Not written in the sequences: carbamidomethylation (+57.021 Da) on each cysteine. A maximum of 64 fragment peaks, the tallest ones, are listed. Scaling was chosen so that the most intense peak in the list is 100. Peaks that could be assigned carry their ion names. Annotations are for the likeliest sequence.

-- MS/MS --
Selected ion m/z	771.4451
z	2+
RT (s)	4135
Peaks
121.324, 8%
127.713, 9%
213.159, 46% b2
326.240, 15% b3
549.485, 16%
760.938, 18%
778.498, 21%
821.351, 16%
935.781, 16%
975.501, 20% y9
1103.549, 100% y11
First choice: VLLIGAGTLGCQLAR
Certainty: 90%
Next best: nothing close
Molecular formula: C67H120N20O19S; Calculated monoisotopic mass: 1540.8759 Da; Explained intensity: 64%; Protein: Autophagy-related protein 7 (GSPATT00019297001, A0DRB3); Residues: 339-353; Precursor neutral mass: 1540.876 Da; Order not fixed by the main ion series: V1-L2, G5-A6, G7-R15

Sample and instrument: The biological material was derived from Paramecium tetraurelia. Proximity-labelled proteins separated in gel; plugs destained, reduced (DTT), alkylated (IAA), trypsin digested, ZipTip desalted; nano-LC C18 98-min gradient on Q Exactive Plus, positive mode, Top20 HCD DDA. The protein sample was treated with trypsin for digestion.